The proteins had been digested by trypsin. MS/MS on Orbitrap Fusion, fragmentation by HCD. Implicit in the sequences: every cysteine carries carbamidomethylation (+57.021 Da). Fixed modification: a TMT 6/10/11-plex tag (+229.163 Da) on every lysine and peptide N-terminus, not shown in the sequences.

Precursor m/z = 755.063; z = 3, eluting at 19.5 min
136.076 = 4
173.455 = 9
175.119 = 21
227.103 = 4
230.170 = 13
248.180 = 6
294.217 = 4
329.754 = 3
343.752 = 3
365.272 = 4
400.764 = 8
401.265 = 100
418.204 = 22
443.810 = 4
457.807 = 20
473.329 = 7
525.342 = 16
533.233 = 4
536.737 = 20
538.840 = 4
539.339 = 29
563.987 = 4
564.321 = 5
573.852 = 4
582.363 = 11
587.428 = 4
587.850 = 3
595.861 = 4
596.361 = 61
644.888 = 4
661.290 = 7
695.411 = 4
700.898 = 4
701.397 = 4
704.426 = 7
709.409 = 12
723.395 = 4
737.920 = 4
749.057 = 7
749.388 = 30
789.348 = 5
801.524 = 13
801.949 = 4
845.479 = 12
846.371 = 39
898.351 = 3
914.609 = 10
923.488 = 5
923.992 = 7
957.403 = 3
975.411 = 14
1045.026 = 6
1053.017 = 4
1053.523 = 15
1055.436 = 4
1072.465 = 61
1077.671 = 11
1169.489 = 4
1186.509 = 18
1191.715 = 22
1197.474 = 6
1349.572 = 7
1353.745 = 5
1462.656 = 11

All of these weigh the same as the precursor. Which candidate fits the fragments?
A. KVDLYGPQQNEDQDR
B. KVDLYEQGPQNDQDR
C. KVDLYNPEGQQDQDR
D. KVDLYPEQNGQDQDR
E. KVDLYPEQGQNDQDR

Select C (KVDLYNPEGQQDQDR).

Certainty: secure, 99%
Peak annotations: Y immonium at 136.076; y1 at 175.119; internal PE at 227.103; tag ion at 230.170; b1^2 at 294.217; b2^2 at 343.752; b3^2 at 401.265; y3 at 418.204; b4^2 at 457.807; y4 at 533.233; y9^2 at 536.737; b5^2 at 539.339; b1 at 587.428; b6-17^2 at 587.850; b6^2 at 596.361; b7^2 at 644.888; y5 at 661.290; b8-17^2 at 700.898; b8-17^2 iso1 at 701.397; b8^2 at 709.409; b9^2 at 737.920; precursor-18^3 at 749.057; precursor-17^3 at 749.388; y6 at 789.348; b3 at 801.524; b10^2 at 801.949; y7 at 846.371; b4 at 914.609; b12^2 at 923.488; b12^2 iso1 at 923.992; y8-18 at 957.403; y8 at 975.411; b14^2 at 1045.026; y9-17 at 1055.436; y9 at 1072.465; b5 at 1077.671; y10-17 at 1169.489; y10 at 1186.509; b6 at 1191.715; y11 at 1349.572; y12 at 1462.656